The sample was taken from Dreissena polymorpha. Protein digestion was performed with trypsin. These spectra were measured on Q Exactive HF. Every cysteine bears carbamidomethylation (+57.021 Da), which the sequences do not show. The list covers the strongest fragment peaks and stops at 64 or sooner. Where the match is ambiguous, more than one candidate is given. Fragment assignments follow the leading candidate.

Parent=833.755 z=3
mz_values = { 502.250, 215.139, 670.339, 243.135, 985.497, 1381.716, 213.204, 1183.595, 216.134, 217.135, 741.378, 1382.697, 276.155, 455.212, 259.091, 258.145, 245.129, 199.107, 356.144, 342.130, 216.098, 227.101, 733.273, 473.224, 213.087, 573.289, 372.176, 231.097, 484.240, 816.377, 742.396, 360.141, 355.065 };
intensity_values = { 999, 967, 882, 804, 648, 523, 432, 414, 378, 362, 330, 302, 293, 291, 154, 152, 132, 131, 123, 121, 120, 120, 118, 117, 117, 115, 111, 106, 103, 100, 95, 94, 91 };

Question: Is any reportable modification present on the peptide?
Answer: None to report.

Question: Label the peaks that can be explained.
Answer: 276.155 (y2 +EK) | 502.250 (y4 +PE) | 573.289 (y5 +A) | 670.339 (y6 +P) | 741.378 (y7 +A) | 985.497 (y9 +PF) | 1183.595 (y11 +PT) | 243.135 (b2 +IE) | 372.176 (b3 +E) | 473.224 (b4 +T) | 258.145 (y2-H2O) | 484.240 (y4-H2O) | 455.212 (b4-H2O) | 215.139 (a2) | 199.107 (PT internal) | 213.087 (ET-H2O internal) | 216.134 (SK internal) | 217.135 (PF-CO internal) | 227.101 (PE internal) | 231.097 (ET internal) | 245.129 (PF internal) | 259.091 (EE internal) | 342.130 (EET-H2O internal) | 356.144 (PEE internal) | 360.141 (EET internal)

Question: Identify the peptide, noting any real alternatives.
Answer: IEETLTSESKPTPTPFAPAPEEK, probability 99%

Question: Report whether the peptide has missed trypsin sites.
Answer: None.

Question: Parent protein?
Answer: Uncharacterized protein (DPMN_139757, A0A9D4G9K4), residues 137 to 159.

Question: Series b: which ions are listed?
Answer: b2, b3 and b4.